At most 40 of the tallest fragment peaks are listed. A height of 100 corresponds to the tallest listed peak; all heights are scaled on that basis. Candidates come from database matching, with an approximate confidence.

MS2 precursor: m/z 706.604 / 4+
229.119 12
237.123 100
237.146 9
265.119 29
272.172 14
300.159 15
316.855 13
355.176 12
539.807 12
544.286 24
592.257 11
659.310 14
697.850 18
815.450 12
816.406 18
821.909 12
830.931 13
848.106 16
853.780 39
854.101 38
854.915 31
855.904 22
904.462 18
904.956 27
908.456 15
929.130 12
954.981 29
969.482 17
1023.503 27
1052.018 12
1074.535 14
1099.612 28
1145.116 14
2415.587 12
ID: TYLDALTHTVPLRPAGAEEEDQSGPR
Assignment confidence: 90%
Competing matches: nothing close
Mods: none | Cleavages seen: 8 of 25 | Neutral mass: 2822.387 Da
Fragment annotation:
ion	m/z
y2	272.172
y5	544.286
y6	659.310
y16++	854.915
y17++	904.462
y18++	954.981
y19++	1023.503
y24+++	853.780
b2	265.119
b20-NH3++	1074.535
a2	237.123
int LD	229.119
int LDA	300.159
y17++ isotope	904.956

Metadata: Biological source: Mus musculus. The proteins had been digested by trypsin. The instrument was Orbitrap Exploris 480, and the fragmentation method was HCD.